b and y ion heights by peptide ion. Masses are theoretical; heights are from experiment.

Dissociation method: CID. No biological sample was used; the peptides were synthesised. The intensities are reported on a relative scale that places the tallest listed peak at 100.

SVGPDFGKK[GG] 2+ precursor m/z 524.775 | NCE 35
187.108 4 b2
244.129 3 b3
389.251 1 y2
403.214 11 y6++
431.725 100 y7++
446.272 6 y3
456.209 4 b5
481.259 2 y8++
593.341 9 y4
603.277 1 b6
708.367 1 y5
805.420 5 y6
862.442 23 y7

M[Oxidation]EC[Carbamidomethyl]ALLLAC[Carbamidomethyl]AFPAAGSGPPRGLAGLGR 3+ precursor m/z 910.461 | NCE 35
277.085 1 b2
345.224 2 y3
437.116 4 b3
473.283 2 y5
497.301 1 y10++
508.153 5 b4
525.812 3 y11++
569.328 3 y12++
586.367 4 y6
597.839 6 y13++
621.237 11 b5
633.357 6 y14++
643.389 14 y7
668.876 3 y15++
717.402 47 y16++
734.321 16 b6
790.936 33 y17++
799.490 8 y8
826.455 21 y18++
847.405 24 b7
896.542 12 y9
918.442 5 b8
941.989 100 y20++
993.595 2 y10
998.531 81 y21++
1043.997 6 b20++
1050.617 5 y11
1055.073 65 y22++
1072.508 11 b21++
1078.473 7 b9
1111.615 28 y23++
1129.050 4 b22++
1137.649 5 y12
1147.134 19 y24++
1149.510 7 b10
1164.568 4 b23++
1193.079 4 b24++
1194.670 7 y13
1227.149 19 y25++
1249.621 5 b25++
1265.707 1 y14
1278.132 1 b26++
1291.670 4 y26++
1296.578 7 b11
1393.631 2 b12
1464.668 2 b13
1535.706 1 b14
1679.759 2 b16

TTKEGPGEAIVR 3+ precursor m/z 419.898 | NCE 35
175.119 5 y1
203.103 5 b2
229.658 3 y4++
274.187 8 y2
371.216 3 y7++
387.271 14 y3
399.727 100 y8++
400.693 8 b8++
436.211 5 b9++
458.309 16 y4
492.753 2 b10++
517.262 1 b5
528.296 52 y10++
578.820 9 y11++
587.351 2 y5
644.373 2 y6
800.378 1 b8

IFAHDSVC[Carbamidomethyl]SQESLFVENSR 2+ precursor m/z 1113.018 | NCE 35
376.194 24 y3
469.256 18 b4
505.237 51 y4
509.227 5 b9++
573.256 2 b10++
584.283 35 b5
604.305 53 y5
604.799 25 y10++
637.777 22 b11++
671.315 11 b6
681.293 7 b12++
737.835 11 b13++
751.373 100 y6
770.383 40 b7
811.369 9 b14++
821.380 5 y14++
860.904 4 b15++
864.457 29 y7
925.425 4 b16++
930.414 29 b8
947.423 87 y16++
951.489 69 y8
982.446 18 b17++
1017.446 13 b9
1025.962 2 b18++
1056.476 2 y18++
1080.532 35 y9
1145.504 15 b10
1208.591 15 y10
1274.547 22 b11
1295.623 29 y11
1361.579 11 b12
1455.653 51 y12
1474.663 22 b13
1554.722 11 y13
1621.732 20 b14
1641.754 36 y14
1720.800 11 b15
1756.781 16 y15
1849.843 4 b16
1964.877 13 y17

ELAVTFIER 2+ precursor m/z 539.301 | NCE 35
175.119 2 y1
243.134 4 b2
304.162 10 y2
314.171 5 b3
382.719 2 y6++
413.239 6 b4
417.246 16 y3
418.237 5 y7++
514.287 2 b5
564.314 27 y4
661.356 1 b6
665.362 100 y5
764.430 11 y6
835.467 15 y7

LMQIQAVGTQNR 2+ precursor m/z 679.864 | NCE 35
245.132 2 b2
289.162 4 y2
373.190 18 b3
417.220 10 y3
486.274 11 b4
518.268 20 y4
557.802 21 y10++
575.290 100 y5
614.333 15 b5
623.322 4 y11++
674.358 20 y6
685.370 4 b6
745.395 37 y7
784.439 49 b7
841.460 12 b8
873.454 38 y8
942.508 7 b9
986.538 19 y9
1070.566 4 b10
1114.596 6 y10
1184.609 3 b11

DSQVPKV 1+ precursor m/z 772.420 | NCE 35
246.181 4 y2
331.125 7 b3
343.234 100 y3
430.193 9 b4
442.302 7 y4
527.246 4 b5
570.361 4 y5
655.341 8 b6
657.393 37 y6

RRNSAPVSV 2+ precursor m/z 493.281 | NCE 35
205.118 26 y2
257.646 2 b4++
293.164 7 b5++
304.187 4 y3
313.210 11 b2
341.691 16 b6++
391.225 56 b7++
401.239 39 y4
427.252 12 b3
434.741 100 b8++
472.277 21 y5
514.284 5 b4
585.322 14 b5
781.443 5 b7
829.453 5 y8